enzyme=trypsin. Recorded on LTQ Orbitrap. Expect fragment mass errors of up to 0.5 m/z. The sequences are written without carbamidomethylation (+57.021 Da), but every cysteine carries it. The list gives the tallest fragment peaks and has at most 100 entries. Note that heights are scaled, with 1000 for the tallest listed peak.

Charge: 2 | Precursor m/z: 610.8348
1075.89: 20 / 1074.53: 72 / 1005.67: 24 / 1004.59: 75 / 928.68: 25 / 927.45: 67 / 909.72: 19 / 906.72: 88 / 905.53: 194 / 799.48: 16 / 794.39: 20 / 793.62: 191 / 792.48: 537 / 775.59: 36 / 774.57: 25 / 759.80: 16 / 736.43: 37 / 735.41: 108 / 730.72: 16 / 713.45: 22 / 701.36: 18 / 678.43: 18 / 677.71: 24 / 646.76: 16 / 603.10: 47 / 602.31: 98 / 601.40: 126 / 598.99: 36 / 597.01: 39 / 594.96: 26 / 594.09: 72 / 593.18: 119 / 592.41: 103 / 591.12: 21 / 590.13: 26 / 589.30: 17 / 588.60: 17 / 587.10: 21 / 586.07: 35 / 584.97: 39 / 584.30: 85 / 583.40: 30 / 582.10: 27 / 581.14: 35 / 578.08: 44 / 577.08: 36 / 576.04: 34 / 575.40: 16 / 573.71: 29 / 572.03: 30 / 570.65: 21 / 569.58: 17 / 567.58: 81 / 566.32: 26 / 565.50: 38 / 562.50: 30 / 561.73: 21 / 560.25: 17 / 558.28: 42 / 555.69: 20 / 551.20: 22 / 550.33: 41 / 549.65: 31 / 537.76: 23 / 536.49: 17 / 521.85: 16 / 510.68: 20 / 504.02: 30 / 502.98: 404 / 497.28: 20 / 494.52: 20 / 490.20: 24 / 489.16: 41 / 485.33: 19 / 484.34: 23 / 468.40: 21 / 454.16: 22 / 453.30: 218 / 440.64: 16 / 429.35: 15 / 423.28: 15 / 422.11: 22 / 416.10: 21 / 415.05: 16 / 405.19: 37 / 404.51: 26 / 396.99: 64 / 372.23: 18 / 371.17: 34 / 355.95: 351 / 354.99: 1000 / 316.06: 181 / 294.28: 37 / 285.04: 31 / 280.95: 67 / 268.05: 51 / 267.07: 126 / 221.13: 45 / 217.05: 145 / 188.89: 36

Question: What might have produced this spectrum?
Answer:
* SEVLGGQKQFK (99%)

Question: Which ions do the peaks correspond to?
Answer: b2 217.05, y2 294.28, b3 316.06, y3-17 405.19, y8^2 453.30, y9^2 502.98, y4 550.33, y10^2 567.58, y6 735.41, y6 13C 736.43, y7 792.48, y7 13C 793.62, y8 905.53, y8 13C 906.72, b9 927.45, y9 1004.59, y9 13C 1005.67, b10 1074.53

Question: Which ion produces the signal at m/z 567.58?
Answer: m/z 567.58 is y10^2: the last 10 residues (EVLGGQKQFK), charge 2+.